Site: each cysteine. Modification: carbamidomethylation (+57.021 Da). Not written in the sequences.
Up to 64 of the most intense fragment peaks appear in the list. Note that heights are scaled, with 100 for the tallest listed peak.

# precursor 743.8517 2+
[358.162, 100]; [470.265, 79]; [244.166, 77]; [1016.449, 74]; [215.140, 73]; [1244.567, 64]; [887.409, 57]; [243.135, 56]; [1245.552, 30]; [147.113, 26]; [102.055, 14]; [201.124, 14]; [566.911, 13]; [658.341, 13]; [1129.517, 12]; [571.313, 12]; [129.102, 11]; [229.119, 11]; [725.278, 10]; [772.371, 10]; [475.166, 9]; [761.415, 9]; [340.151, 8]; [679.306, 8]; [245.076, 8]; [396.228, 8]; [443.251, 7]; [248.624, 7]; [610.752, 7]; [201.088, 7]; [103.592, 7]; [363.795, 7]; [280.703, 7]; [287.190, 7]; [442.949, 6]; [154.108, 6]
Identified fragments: {"y1": 147.113, "y2": 244.166, "y4": 470.265, "y5": 571.313, "y6": 658.341, "y7": 772.371, "y8": 887.409, "y9": 1016.449, "y11": 1244.567, "b2": 243.135, "b3": 358.162, "y1-H2O": 129.102, "b3-H2O": 340.151, "a2": 215.140, "int. DL-CO": 201.124, "int. DL": 229.119, "int. ED": 245.076, "immonium E": 102.055}
Best match: LEDLEDNSTPEPK
Confidence in the match: 0.99
Molecular formula: C62H99N15O27 | Monoisotopic mass: 1485.6835 Da | Mass error: +3.6 ppm | Matched intensity: 81% | Protein match: Vasculin-like protein 1 (GPBP1L1, Q9HC44) | Protein positions: 346-358

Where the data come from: Sample: Homo sapiens. Conditions of this sample: material: colorectal tissue, microdissected cells (FFPE); clinical group: adenoma. For digestion, trypsin was used. Fragmented by HCD.